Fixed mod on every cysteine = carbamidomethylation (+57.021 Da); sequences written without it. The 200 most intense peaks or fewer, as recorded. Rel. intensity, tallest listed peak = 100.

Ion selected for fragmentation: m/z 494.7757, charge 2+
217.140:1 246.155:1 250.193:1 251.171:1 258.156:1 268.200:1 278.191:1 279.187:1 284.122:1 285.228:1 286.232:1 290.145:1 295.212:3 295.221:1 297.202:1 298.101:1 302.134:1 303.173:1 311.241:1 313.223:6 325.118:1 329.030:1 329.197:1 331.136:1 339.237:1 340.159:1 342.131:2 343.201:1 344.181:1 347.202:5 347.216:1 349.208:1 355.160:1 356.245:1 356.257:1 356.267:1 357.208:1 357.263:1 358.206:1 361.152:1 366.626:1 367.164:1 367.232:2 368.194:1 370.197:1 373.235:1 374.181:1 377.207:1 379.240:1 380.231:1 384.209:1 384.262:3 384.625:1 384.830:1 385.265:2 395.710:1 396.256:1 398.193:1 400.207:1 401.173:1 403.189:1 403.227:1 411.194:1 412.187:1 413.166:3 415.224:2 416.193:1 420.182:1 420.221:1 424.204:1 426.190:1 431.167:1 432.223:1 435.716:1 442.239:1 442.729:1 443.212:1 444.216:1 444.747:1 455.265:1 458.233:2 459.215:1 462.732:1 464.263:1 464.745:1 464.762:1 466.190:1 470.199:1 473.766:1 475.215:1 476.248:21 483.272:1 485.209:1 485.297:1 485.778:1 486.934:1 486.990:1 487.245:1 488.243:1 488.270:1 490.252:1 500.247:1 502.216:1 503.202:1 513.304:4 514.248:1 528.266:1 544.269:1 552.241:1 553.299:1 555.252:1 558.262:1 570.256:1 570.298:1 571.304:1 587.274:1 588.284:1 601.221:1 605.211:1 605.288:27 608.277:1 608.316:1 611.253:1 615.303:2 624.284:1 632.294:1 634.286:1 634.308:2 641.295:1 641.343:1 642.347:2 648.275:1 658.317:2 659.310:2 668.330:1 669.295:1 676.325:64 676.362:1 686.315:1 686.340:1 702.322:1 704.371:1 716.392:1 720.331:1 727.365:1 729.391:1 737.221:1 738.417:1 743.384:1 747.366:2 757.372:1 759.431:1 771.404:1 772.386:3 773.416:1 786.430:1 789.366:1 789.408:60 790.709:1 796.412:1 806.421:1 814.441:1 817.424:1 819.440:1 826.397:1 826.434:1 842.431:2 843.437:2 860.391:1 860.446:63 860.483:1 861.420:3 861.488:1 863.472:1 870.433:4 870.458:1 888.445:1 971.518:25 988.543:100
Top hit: KALAEETAR
Match confidence: 99%
Elemental formula: C41H73N13O15; Monoisotopic mass: 987.5349 Da; Explained intensity: 75%; Cleavages seen: 8 of 8; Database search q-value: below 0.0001; Protein: Polar localization protein TipN (tipN, A0A0H3C899); Protein positions: 265-273; Protein's organism: Caulobacter vibrioides; Neutral mass: 987.537 Da
Labelled peaks:
246.155 y2
347.202 y3
476.248 y4
605.288 y5
676.325 y6
789.408 y7
860.446 y8
313.223 b3
384.262 b4
513.304 b5
642.347 b6
743.384 b7
814.441 b8
329.197 y3-H2O
458.233 y4-H2O
459.215 y4-NH3
587.274 y5-H2O
658.317 y6-H2O
659.310 y6-NH3
771.404 y7-H2O
772.386 y7-NH3
842.431 y8-H2O
295.212 b3-H2O
367.232 b4-NH3
796.412 b8-H2O
285.228 a3
356.267 a4
786.430 a8
485.778 precursor-H2O²⁺
988.543 precursor
284.122 int ETA-H2O
302.134 int ETA
443.212 int LAEE
286.232 a3+i
843.437 y8-H2O+i

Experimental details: Sampled organism(s): Caulobacter vibrioides NA1000. The sample: strain: NA1000; material: whole cells. The protease here was trypsin. The mass spectrometer used for acquisition was timsTOF Pro.